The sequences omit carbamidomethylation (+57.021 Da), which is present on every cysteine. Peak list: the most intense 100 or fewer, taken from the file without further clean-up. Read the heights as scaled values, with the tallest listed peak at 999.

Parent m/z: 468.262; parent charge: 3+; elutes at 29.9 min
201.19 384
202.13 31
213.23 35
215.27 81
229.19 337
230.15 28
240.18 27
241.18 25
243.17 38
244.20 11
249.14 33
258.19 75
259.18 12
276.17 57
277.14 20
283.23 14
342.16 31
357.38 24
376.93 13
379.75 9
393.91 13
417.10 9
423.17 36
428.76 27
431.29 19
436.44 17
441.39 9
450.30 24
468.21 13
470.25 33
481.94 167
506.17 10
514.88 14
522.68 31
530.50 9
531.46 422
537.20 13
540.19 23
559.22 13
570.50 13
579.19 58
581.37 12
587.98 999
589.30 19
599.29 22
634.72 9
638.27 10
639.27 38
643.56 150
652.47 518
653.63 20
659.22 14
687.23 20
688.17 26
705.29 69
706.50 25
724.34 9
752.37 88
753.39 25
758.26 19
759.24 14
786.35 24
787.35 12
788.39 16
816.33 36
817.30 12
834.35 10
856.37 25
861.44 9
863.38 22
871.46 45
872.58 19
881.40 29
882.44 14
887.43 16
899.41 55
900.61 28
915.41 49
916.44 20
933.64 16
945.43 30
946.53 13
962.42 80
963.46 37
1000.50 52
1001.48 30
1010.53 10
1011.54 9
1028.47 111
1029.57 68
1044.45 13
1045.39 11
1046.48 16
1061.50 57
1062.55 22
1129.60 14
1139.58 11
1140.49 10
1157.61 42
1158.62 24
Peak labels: 201.19 -> a2, 229.19 -> b2, 276.17 -> y2, 342.16 -> b3, 481.94 -> y8^2+ or b9-H2O^2+, 531.46 -> y9^2+, 587.98 -> y10^2+, 643.56 -> y11-H2O^2+, 652.47 -> y11^2+, 705.29 -> y6, 945.43 -> y8-NH3, 946.53 -> y8-NH3 isotope, 962.42 -> y8, 1061.50 -> y9, 1062.55 -> y9 isotope, 1157.61 -> y10-NH3, 1158.62 -> y10-NH3 isotope
Proposed sequence: VEIVTRPANFEK (99%)
Mods: none
Formula: C63H103N17O19
Monoisotopic mass: 1401.7616 Da
Share of listed intensity explained: 62%
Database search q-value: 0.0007
From protein: Nitrogen regulatory PII-like protein (nrgB, Q07428)
Residues: 8-19
Neutral mass: 1401.764 Da

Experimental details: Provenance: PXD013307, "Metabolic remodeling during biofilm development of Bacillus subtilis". This one is from Bacillus subtilis subsp. subtilis NCIB 3610 = ATCC 6051 = DSM 10. Cell pellets lysed in 6 M guanidine HCl with heating, methanol precipitation, reduction/alkylation (TCEP/CAA) in urea, overnight trypsin digestion, Strata-X desalting; peptides analysed by nanoLC-MS/MS on Orbitrap instruments. Sample conditions: strain: NCIB 3610; material: pellicle biofilm cells; time: 32 h. Enzyme: trypsin. Fragmentation = HCD. Fragment tolerance: 0.5 m/z.